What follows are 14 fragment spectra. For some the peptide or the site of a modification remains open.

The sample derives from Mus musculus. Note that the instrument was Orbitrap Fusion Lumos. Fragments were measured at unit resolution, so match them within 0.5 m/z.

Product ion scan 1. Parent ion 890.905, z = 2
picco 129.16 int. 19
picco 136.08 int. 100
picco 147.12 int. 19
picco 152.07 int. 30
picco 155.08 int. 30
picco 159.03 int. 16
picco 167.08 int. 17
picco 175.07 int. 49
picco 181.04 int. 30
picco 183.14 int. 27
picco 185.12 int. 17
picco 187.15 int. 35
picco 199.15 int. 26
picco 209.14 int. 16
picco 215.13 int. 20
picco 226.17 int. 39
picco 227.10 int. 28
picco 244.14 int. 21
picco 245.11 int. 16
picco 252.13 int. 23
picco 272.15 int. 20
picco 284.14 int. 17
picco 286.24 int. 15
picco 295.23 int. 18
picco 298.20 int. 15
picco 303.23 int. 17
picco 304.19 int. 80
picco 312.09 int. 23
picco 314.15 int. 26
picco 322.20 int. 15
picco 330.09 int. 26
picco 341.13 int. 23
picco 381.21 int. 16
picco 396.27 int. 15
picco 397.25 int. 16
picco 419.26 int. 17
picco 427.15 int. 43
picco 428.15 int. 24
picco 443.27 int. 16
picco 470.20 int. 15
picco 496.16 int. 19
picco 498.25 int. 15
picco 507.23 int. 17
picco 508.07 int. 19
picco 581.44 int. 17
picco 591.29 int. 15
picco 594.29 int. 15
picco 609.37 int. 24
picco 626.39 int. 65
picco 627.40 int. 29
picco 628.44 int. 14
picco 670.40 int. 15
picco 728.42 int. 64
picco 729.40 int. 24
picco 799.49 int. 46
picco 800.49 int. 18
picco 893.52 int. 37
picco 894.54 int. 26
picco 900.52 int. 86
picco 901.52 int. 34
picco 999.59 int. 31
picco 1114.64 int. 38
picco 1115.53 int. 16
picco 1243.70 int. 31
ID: ST[Phospho]PTAEDVTAPLVDER
Assignment confidence: 0.60
Runners-up: S[Phospho]TPTAEDVTAPLVDER (prob. 0.20); STPT[Phospho]AEDVTAPLVDER (prob. 0.15)
Source protein: Microtubule-associated protein tau (Mapt, P10637)
Position in protein: 57-72
Species: Mus musculus
Neutral mass: 1779.795 Da
Explained peaks for the leading candidate: y1 at 175.07, y2 at 304.19, y3 at 419.26, y6 at 728.42, y7 at 799.49, y8 at 900.52, y9 at 999.59, y10 at 1114.64, y11 at 1243.70, y2-18 at 286.24, y6+i at 729.40, y7+i at 800.49, y8+i at 901.52, y10+i at 1115.53

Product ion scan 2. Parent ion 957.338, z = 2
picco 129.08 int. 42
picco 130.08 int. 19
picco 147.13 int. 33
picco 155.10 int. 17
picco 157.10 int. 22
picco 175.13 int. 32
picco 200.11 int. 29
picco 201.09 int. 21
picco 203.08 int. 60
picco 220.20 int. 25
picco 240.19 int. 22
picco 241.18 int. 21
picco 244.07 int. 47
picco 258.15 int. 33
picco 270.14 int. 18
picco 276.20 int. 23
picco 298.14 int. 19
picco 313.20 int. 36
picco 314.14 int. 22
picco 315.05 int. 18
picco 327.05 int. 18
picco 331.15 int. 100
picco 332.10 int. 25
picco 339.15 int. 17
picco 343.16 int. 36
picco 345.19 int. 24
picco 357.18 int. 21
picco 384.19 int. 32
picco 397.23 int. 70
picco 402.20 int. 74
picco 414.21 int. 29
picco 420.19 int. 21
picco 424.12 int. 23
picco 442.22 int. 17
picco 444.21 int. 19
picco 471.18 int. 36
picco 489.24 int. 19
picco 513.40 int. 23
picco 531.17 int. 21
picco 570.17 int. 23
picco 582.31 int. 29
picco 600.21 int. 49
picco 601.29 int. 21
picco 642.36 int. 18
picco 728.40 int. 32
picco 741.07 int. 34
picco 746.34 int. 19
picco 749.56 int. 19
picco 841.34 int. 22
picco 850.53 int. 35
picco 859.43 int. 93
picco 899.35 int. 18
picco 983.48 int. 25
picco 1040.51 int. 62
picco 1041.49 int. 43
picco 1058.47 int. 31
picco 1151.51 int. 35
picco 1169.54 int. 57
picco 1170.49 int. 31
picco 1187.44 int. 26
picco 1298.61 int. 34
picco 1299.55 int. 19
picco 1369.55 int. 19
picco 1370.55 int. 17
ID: SDQAEEGGS[Phospho]EKEGSS[Phospho]EK
Assignment confidence: 0.65
Runners-up: SDQAEEGGS[Phospho]EKEGS[Phospho]SEK (prob. 0.35)
Source protein: Neurofilament medium polypeptide (Nefm, P08553)
Position in protein: 537-553
Species: Mus musculus
Neutral mass: 1912.661 Da
Explained peaks for the leading candidate: y1 at 147.13, y2 at 276.20, b2 at 203.08, b3 at 331.15, b4 at 402.20, b5 at 531.17, y1-18 at 129.08, y3-98 at 345.19, y5-98 at 489.24, y5-17 at 570.17, y7-98 at 746.34, b3-18 at 313.20, b4-18 at 384.19, b6-18 at 642.36, a2 at 175.13

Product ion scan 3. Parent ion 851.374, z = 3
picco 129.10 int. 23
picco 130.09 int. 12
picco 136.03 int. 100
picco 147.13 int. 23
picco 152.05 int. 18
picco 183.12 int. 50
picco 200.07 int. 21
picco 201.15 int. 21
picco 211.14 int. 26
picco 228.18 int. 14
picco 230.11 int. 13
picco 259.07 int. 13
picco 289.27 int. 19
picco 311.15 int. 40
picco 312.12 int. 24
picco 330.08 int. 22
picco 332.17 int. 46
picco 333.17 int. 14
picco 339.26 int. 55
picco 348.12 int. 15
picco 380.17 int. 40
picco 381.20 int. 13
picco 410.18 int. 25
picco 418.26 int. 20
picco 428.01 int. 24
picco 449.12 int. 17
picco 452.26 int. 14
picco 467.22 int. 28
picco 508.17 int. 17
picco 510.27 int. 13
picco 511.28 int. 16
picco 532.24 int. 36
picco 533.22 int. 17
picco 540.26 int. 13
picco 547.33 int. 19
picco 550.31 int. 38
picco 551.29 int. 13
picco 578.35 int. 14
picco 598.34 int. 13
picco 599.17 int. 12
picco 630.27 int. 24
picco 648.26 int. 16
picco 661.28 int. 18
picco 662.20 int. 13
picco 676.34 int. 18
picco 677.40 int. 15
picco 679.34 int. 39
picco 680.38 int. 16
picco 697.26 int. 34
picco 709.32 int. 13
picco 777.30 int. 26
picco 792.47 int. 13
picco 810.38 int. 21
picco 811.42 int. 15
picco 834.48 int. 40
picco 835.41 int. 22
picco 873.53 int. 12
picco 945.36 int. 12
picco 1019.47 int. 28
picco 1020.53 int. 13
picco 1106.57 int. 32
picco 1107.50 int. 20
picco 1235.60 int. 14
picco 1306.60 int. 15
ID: [Gln->pyro-Glu]-QAQS[Phospho]STEIPLQAESGQGTEEEAAK
Assignment confidence: 0.75
Runners-up: [Gln->pyro-Glu]-QAQSS[Phospho]TEIPLQAESGQGTEEEAAK (prob. 0.15); [Gln->pyro-Glu]-QAQSST[Phospho]EIPLQAESGQGTEEEAAK (prob. 0.05)
Source protein: A-kinase anchor protein 12 (Akap12, Q9WTQ5)
Position in protein: 231-254
Species: Mus musculus
Neutral mass: 2551.100 Da
Explained peaks for the leading candidate: y1 at 147.13, y3 at 289.27, y4 at 418.26, y5 at 547.33, y6 at 676.34, y8 at 834.48, y10 at 1019.47, y10^2 at 510.27, y11 at 1106.57, y12 at 1235.60, y13 at 1306.60, b2 at 183.12, b3 at 311.15, y1-18 at 129.10, y2-17 at 201.15, b4-98 at 380.17, b5-98 at 467.22, b6-18 at 648.26, b7-98 at 697.26, b8-98 at 810.38, y7 or b7-18 at 777.30, b4-98+i at 381.20, y8+i at 835.41, y11+i at 1107.50

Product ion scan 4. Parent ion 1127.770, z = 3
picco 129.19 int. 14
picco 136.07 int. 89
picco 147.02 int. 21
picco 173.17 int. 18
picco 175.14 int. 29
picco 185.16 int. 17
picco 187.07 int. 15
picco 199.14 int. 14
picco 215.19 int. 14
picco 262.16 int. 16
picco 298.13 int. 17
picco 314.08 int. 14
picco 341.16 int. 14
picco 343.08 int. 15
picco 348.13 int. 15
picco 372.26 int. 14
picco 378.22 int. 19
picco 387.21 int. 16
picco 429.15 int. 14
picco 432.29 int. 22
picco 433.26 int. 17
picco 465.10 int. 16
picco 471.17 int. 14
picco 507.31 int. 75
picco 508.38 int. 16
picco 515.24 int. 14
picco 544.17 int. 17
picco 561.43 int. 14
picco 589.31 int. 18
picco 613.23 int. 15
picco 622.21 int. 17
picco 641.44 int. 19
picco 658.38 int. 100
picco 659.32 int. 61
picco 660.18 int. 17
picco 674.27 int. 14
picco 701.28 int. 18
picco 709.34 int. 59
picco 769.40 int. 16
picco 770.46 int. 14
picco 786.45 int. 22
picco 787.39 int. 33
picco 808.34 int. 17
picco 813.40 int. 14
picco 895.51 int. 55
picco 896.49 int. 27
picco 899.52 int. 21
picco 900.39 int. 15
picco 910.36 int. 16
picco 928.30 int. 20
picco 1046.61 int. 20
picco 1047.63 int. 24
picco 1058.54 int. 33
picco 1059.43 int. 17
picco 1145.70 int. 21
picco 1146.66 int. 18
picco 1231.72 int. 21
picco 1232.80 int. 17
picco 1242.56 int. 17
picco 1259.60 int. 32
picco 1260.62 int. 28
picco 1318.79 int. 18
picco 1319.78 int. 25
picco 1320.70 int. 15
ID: no peptide assigned
Neutral mass: 3380.288 Da

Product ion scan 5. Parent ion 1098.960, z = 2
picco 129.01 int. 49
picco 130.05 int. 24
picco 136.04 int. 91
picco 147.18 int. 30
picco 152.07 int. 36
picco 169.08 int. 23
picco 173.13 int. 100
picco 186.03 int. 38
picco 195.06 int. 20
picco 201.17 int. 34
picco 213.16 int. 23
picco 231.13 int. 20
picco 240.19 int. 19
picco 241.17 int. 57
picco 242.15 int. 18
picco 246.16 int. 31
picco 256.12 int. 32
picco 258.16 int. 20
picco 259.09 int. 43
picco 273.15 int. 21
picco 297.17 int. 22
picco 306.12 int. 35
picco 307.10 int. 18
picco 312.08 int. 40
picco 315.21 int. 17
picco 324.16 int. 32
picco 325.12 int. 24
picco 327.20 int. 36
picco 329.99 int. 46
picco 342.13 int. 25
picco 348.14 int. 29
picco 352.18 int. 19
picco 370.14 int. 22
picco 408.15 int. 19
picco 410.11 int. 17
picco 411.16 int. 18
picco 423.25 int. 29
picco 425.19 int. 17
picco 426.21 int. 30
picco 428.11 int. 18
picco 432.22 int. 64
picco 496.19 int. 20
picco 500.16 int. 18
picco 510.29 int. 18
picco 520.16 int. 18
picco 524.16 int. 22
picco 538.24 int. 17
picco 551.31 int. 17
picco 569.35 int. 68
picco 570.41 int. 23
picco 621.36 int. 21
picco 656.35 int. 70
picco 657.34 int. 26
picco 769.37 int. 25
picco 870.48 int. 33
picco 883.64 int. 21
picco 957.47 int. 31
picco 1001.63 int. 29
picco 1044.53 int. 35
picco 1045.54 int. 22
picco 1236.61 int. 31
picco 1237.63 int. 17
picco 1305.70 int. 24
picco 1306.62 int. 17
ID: SIQGSSTS[Phospho]S[Phospho]SASSTLSHGEVK
Assignment confidence: 0.10
Runners-up: SIQGSSTSS[Phospho]S[Phospho]ASSTLSHGEVK (prob. 0.10); SIQGSS[Phospho]TSS[Phospho]SASSTLSHGEVK (prob. 0.05); SIQGSS[Phospho]T[Phospho]SSSASSTLSHGEVK (prob. 0.05); something else (prob. 0.70)
Neutral mass: 2195.905 Da
Explained peaks for the leading candidate: y1 at 147.18, y2 at 246.16, y4 at 432.22, y5 at 569.35, y6 at 656.35, y7 at 769.37, y8 at 870.48, y9 at 957.47, y10 at 1044.53, b2 at 201.17, y1-18 at 129.01, y5-18 at 551.31, b3-17 at 312.08, a2 at 173.13, y5+i at 570.41, y6+i at 657.34, y10+i at 1045.54

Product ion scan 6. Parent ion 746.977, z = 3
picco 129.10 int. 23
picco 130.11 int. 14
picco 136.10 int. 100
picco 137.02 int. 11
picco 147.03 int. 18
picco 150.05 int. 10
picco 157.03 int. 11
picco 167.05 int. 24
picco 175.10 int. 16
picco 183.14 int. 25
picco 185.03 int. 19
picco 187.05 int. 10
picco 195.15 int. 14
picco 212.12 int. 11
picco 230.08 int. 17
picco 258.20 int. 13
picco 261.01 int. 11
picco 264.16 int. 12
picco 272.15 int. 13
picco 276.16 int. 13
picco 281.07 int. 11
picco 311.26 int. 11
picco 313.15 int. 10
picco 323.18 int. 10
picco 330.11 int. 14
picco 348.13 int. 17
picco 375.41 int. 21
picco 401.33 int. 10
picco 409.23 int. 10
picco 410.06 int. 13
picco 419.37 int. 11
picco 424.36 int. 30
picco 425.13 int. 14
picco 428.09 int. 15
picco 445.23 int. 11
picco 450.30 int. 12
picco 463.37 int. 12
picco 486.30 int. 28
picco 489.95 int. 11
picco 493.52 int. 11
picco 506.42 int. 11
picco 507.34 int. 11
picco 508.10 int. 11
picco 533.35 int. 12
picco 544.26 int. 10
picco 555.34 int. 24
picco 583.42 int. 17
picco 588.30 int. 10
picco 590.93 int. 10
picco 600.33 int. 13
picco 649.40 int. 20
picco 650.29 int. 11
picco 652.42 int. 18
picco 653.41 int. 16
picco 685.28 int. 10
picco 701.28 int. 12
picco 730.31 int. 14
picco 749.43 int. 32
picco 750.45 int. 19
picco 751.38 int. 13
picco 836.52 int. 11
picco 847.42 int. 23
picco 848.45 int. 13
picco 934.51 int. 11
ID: LS[Phospho]PAKS[Phospho]PSLS[Phospho]PSPPS[Phospho]PIEK
Assignment confidence: 0.55
Runners-up: LS[Phospho]PAKSPS[Phospho]LS[Phospho]PSPPS[Phospho]PIEK (prob. 0.10); LS[Phospho]PAKSPSLS[Phospho]PS[Phospho]PPS[Phospho]PIEK (prob. 0.10); LS[Phospho]PAKS[Phospho]PS[Phospho]LSPSPPS[Phospho]PIEK (prob. 0.10)
Source protein: Microtubule-associated protein 1B (Map1b, P14873)
Position in protein: 1246-1264
Species: Mus musculus
Neutral mass: 2237.909 Da
Explained peaks for the leading candidate: y1 at 147.03, y2 at 276.16, y4 at 486.30, y7 at 847.42, y8 at 934.51, b2 at 281.07, y1-18 at 129.10, y2-18 at 258.20, y5-98 at 555.34, y6-98 at 652.42, y7-98 at 749.43, y8-98 at 836.52, b2-98 at 183.14, y7+i at 848.45

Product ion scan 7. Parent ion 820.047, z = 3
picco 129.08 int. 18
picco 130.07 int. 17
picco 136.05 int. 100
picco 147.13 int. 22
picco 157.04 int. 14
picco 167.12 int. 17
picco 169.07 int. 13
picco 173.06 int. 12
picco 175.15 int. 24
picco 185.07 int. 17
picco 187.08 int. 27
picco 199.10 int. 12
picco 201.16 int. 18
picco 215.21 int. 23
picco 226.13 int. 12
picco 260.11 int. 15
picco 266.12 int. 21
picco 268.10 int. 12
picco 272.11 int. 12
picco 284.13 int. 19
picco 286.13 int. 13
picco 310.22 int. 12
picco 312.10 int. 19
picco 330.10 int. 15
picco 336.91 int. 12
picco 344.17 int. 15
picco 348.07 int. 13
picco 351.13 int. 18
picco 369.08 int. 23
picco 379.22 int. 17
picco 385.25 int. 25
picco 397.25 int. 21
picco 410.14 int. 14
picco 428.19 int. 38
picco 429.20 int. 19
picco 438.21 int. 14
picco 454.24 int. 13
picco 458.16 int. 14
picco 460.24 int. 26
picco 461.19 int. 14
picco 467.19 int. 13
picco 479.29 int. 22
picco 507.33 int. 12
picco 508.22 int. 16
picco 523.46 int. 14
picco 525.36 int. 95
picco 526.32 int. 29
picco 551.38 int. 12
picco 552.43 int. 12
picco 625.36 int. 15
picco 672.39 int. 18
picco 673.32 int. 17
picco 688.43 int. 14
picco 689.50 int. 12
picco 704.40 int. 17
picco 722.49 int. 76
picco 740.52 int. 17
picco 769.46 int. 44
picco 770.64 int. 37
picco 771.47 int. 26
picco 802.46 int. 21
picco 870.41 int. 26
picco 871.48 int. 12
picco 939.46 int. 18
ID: unknown
Neutral mass: 2457.119 Da

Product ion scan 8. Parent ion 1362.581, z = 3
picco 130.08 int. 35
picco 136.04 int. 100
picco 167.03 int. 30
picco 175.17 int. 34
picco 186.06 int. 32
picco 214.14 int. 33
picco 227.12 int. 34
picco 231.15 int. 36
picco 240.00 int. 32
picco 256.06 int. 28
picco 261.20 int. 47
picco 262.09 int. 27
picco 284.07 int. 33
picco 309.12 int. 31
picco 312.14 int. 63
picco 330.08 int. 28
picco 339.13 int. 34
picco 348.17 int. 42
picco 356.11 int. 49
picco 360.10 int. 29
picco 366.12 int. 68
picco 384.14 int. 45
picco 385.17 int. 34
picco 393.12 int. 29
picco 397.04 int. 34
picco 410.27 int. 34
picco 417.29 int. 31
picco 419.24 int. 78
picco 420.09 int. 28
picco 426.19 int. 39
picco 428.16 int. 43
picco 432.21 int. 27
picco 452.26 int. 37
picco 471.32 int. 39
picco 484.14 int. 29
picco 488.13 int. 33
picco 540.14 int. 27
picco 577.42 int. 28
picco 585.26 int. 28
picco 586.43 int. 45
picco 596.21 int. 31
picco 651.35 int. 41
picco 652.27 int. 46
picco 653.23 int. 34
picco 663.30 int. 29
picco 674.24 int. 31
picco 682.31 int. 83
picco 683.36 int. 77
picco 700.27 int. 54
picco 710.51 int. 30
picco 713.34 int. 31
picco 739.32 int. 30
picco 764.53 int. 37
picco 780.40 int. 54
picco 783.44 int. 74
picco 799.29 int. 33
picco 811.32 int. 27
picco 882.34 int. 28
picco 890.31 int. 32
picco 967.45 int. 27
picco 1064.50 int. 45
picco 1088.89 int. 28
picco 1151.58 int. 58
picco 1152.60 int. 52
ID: not identified
Neutral mass: 4084.721 Da

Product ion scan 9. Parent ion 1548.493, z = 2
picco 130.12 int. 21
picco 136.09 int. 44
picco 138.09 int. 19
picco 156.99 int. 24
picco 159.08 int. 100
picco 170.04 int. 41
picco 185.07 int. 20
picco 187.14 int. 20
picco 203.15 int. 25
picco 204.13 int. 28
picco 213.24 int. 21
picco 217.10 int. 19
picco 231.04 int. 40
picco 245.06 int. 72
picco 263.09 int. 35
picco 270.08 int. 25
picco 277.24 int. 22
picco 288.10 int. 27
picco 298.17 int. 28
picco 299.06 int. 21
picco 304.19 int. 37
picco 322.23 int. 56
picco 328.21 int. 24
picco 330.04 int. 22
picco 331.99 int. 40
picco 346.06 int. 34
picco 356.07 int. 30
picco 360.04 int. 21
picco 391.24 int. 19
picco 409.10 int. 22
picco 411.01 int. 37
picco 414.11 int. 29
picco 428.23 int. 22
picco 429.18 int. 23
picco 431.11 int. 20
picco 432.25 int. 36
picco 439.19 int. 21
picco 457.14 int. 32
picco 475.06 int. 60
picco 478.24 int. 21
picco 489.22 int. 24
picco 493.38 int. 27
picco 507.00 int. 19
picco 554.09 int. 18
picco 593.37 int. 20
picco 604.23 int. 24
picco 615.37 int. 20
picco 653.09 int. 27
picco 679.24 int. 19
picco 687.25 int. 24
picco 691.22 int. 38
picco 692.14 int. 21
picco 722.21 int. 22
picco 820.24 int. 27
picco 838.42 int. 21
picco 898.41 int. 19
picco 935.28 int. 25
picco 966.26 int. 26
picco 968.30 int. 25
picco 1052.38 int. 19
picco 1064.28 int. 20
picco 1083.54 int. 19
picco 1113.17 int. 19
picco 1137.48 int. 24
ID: no peptide assigned
Neutral mass: 3094.971 Da

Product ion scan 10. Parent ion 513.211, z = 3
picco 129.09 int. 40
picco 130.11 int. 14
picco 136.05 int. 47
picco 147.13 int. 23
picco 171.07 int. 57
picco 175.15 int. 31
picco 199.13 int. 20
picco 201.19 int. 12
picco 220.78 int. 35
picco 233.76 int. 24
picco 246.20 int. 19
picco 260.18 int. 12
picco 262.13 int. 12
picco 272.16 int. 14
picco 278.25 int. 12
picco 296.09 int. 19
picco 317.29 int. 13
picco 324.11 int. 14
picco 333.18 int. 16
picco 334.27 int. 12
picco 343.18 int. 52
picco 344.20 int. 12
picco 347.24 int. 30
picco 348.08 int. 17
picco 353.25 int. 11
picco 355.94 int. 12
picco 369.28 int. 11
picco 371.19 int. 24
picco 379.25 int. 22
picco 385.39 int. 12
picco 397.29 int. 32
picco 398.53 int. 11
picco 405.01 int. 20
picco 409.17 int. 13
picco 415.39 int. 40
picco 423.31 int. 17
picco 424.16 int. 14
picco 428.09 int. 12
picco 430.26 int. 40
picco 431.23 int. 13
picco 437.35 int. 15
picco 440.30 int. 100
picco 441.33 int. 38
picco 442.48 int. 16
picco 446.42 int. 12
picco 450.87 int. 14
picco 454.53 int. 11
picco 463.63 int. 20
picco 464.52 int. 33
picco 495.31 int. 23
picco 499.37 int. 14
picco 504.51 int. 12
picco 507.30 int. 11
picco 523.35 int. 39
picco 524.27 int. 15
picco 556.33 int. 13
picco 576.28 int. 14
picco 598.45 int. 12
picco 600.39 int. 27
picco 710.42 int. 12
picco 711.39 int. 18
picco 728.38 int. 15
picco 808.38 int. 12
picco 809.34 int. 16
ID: GASAHTS[Phospho]PQT[Phospho]PPAR
Assignment confidence: 0.75
Runners-up: GASAHT[Phospho]SPQT[Phospho]PPAR (prob. 0.15); GAS[Phospho]AHTSPQT[Phospho]PPAR (prob. 0.05)
Source protein: GTPase-activating Rap/Ran-GAP domain-like protein 3 (Garnl3, Q3V0G7)
Position in protein: 842-855
Species: Mus musculus
Neutral mass: 1536.611 Da
Explained peaks for the leading candidate: y1 at 175.15, y2 at 246.20, y3 at 343.18, y4 at 440.30, y4^2 at 220.78, b2 at 129.09, b11^2 at 598.45, y5-98 at 523.35, y4+i at 441.33, y5-98+i at 524.27

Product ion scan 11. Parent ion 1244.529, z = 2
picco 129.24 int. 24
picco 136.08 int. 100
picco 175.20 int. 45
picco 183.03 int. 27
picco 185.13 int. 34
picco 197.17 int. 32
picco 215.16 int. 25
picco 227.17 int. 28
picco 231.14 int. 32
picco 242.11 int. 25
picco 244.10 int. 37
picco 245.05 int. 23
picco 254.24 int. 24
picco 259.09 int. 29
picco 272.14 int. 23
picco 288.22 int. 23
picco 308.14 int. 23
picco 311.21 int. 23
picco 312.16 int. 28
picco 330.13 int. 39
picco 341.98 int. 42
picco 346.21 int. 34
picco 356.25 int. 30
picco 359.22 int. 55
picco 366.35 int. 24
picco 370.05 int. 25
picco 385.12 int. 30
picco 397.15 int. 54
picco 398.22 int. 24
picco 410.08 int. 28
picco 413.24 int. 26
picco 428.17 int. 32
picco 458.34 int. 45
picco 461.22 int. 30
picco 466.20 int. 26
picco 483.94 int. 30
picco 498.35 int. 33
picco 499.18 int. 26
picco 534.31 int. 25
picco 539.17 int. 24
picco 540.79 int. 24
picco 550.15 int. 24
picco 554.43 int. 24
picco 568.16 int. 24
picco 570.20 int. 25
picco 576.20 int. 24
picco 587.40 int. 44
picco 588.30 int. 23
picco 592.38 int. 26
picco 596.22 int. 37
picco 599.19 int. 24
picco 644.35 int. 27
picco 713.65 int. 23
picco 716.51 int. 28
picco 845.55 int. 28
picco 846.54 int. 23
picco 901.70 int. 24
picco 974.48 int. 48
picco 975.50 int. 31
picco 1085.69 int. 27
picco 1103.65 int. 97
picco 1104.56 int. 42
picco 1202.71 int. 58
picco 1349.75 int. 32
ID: none found
Neutral mass: 2487.043 Da

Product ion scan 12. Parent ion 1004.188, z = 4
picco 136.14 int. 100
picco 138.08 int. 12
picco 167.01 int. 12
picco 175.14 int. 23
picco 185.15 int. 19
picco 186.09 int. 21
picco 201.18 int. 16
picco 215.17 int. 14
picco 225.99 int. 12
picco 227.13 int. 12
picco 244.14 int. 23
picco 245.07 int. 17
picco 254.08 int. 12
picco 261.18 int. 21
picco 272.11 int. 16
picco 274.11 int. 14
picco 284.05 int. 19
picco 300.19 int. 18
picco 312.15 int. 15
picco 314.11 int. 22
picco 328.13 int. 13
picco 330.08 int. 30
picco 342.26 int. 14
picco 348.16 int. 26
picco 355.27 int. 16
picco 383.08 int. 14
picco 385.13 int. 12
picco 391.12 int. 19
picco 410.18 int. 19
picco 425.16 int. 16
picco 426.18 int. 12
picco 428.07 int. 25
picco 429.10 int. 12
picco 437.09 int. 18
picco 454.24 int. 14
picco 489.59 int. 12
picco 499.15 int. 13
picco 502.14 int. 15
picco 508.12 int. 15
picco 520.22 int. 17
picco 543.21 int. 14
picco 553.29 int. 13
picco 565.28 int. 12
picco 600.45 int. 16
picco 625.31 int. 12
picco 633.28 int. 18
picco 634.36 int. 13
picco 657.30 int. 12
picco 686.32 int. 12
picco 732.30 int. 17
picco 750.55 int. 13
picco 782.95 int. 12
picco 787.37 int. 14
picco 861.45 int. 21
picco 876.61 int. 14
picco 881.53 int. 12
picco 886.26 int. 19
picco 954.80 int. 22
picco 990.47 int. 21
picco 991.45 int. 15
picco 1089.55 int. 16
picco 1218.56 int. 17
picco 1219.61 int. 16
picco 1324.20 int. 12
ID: no peptide assigned
Neutral mass: 4012.723 Da

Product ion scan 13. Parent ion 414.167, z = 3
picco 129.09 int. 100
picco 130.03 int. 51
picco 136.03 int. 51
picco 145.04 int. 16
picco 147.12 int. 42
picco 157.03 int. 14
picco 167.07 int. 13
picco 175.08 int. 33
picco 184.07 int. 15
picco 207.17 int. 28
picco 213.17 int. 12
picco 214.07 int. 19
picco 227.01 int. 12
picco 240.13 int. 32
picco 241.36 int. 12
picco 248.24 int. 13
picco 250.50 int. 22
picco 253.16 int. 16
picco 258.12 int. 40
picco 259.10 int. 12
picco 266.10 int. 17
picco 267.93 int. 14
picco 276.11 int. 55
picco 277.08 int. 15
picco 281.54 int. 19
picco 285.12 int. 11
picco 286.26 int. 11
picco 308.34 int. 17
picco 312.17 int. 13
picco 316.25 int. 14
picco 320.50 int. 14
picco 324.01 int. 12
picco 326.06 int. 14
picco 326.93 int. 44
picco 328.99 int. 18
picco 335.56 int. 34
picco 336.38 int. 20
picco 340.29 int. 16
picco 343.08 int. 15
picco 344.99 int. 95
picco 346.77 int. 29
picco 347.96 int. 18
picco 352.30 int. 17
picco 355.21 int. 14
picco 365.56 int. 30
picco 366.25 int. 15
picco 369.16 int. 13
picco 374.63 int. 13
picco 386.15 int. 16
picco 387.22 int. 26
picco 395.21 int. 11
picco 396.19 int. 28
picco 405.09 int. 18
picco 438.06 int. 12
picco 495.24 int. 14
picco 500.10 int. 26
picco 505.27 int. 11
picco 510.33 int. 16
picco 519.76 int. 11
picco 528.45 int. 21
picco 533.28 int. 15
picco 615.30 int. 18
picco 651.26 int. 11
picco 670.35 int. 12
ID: SGS[Phospho]GSDHKEEK
Assignment confidence: 0.45
Runners-up: SGSGS[Phospho]DHKEEK (prob. 0.45); S[Phospho]GSGSDHKEEK (prob. 0.05)
Source protein: Inositol hexakisphosphate kinase 1 (Ip6k1, Q6PD10)
Position in protein: 125-135
Species: Mus musculus
Neutral mass: 1239.479 Da
Explained peaks for the leading candidate: y1 at 147.12, y2 at 276.11, y3 at 405.09, y4 at 533.28, y5 at 670.35, y5^2 at 335.56, b2 at 145.04, b3 at 312.17, b4 at 369.16, b10^3 at 365.56, y1-18 at 129.09, b3-98 at 214.07

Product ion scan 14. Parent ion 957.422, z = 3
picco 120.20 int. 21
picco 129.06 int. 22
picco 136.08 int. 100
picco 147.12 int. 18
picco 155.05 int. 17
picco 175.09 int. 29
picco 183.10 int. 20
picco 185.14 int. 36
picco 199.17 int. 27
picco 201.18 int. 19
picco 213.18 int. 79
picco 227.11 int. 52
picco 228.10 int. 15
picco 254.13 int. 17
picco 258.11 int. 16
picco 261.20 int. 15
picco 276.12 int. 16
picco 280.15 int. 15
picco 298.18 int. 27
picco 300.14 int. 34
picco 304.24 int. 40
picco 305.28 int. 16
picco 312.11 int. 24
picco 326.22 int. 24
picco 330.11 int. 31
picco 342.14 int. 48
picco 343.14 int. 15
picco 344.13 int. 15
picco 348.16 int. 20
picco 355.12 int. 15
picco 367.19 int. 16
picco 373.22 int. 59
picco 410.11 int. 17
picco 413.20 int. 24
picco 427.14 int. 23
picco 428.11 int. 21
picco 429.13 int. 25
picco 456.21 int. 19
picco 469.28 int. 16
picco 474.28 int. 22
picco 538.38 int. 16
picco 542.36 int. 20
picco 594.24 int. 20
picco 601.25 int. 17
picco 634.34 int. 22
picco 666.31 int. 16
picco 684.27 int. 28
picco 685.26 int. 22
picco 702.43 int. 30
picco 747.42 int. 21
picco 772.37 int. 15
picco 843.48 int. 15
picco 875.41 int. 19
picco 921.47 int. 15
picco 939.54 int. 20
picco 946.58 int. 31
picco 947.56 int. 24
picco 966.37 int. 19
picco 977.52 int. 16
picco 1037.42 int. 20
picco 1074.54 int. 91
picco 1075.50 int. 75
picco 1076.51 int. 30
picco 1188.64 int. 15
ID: SPS[Phospho]LEEGADAFISSPDIPGTSEETPEK
Assignment confidence: 0.75
Runners-up: S[Phospho]PSLEEGADAFISSPDIPGTSEETPEK (prob. 0.15)
Source protein: Large neutral amino acids transporter small subunit 3 (Slc43a1, Q8BSM7)
Position in protein: 265-291
Species: Mus musculus
Neutral mass: 2869.244 Da
Explained peaks for the leading candidate: y1 at 147.12, y2 at 276.12, y3 at 373.22, y4 at 474.28, y9 at 977.52, y10 at 1074.54, b2 at 185.14, b5 at 594.24, b9 at 966.37, b10 at 1037.42, y1-18 at 129.06, y2-18 at 258.11, y4-18 at 456.21, b3-98 at 254.13, b4-98 at 367.19, b10-98 at 939.54, Imm-F at 120.20, y10+i at 1075.50